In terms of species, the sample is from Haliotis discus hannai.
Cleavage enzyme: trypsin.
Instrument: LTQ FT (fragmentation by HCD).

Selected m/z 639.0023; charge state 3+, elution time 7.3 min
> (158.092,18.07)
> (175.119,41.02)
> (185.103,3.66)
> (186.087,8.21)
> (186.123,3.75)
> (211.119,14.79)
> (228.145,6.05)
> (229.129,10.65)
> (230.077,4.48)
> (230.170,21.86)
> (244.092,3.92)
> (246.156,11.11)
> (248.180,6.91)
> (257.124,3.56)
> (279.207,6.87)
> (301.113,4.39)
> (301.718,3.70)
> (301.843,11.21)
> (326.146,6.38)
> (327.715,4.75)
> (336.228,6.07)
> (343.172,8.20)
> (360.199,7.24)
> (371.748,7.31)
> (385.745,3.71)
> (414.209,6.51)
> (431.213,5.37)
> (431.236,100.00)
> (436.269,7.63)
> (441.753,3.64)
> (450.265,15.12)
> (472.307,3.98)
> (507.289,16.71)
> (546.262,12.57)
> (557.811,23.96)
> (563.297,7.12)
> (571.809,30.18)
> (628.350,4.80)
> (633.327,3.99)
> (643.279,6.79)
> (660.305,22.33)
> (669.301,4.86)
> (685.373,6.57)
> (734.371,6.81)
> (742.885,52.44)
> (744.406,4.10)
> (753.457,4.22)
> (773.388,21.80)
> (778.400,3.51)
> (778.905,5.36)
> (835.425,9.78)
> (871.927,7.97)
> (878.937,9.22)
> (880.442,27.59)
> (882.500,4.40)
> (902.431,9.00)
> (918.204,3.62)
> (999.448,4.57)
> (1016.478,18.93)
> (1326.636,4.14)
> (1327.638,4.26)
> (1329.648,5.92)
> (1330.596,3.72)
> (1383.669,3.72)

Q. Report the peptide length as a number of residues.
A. The peptide has 15 residues.

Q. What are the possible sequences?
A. ARK[TMT6plex]NAENELNDANAR (secure, 99%)

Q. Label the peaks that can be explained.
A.
- 158.092: y1-NH3
- 175.119: y1
- 186.087: internal NA
- 211.119: b2-NH3
- 228.145: b2
- 229.129: y2-NH3
- 230.077: internal ND
- 230.170: tag ion
- 244.092: internal EN
- 246.156: y2
- 257.124: internal ANA
- 301.113: internal NDA
- 343.172: y3-NH3
- 360.199: y3
- 385.745: b5 2+
- 414.209: y4-NH3
- 431.236: y4
- 441.753: b6-NH3 2+
- 450.265: b6 2+
- 472.307: internal K[TMT6plex]N
- 507.289: b7 2+
- 546.262: y5
- 563.297: b8-NH3 2+
- 571.809: b8 2+
- 628.350: b9 2+
- 633.327: prec-NH3 3+
- 643.279: y6-NH3
- 660.305: y6
- 685.373: b10 2+
- 734.371: b11-NH3 2+
- 742.885: b11 2+
- 753.457: b5-NH3
- 773.388: y7
- 778.400: b12 2+
- 778.905: b12 2+ 13C
- 835.425: b13 2+
- 882.500: b6-NH3
- 902.431: y8
- 999.448: y9-NH3
- 1016.478: y9
- 1330.596: y12

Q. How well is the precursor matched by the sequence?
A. theoretical_mz=639.0030; error=-1.0 ppm.

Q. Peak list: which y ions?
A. y1, y2, y3, y4, y5, y6, y7, y8, y9 and y12.

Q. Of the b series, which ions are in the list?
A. b2, b5, b6, b7, b8, b9, b10, b11, b12 and b13.